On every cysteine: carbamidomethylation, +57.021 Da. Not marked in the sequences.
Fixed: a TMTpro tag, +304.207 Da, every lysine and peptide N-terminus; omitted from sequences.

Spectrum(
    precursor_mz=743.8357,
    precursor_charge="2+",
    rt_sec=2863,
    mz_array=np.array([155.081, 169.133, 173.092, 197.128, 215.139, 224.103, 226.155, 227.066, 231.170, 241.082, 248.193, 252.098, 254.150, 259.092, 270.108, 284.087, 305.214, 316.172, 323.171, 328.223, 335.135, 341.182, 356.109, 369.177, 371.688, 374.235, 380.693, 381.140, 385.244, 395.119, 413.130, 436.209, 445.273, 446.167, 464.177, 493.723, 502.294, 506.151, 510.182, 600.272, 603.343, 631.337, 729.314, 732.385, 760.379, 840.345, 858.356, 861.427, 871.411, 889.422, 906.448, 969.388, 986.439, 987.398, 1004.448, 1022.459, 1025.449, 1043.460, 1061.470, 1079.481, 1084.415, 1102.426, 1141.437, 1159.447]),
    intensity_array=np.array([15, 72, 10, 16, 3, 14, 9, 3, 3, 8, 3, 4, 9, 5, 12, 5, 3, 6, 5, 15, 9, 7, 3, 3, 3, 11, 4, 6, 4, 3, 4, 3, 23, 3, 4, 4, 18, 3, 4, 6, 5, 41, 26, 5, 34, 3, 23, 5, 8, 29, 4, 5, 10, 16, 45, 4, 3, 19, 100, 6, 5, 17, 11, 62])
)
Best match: S(ph)AGEEEDGPVL 0.99
Modified residues: phosphorylation on S1
Molecular formula: C53[13C]7H97N12[15N]2O27P
Calculated monoisotopic mass: 1485.6561 Da
Error: +0.5 ppm
Intensity explained: 76%
Backbone bonds with an ion: 7 of 10
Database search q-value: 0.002
Taxon: Homo sapiens
Peptide ends: one end was not made by the enzyme
Residues the ladder does not order: S1-G3, V10-L11
What each peak is: b8-H3PO4 (1061.470), int(PV-CO) (169.133), b8 (1159.447), b7-H3PO4 (1004.448), b4-H3PO4 (631.337), b5-H3PO4 (760.379), b6-H3PO4 (889.422), b4 (729.314), b5 (858.356), b2-H3PO4 (445.273), b3-H3PO4 (502.294), b7 (1102.426), int(PV) (197.128), b6 (987.398), int(GP) (155.081), y3 (328.223), int(DGP) (270.108), b8-H2O (1141.437), int(GPV) (254.150), int(EE-H2O) (241.082), b3 (600.272), b7-H2O (1084.415), b6-H2O (969.388), int(EE) (259.092), y4 (385.244), y2 (231.170), int(DGPV) (369.177), tag ion (305.214), b5-H2O (840.345)

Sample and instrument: This one is from Homo sapiens. Sample conditions: run type: fraction series; extract: Fe-NTA phosphopeptide enrichment; fraction: 5. The digest was prepared with trypsin. Fragmentation: HCD; instrument: Orbitrap Ascend.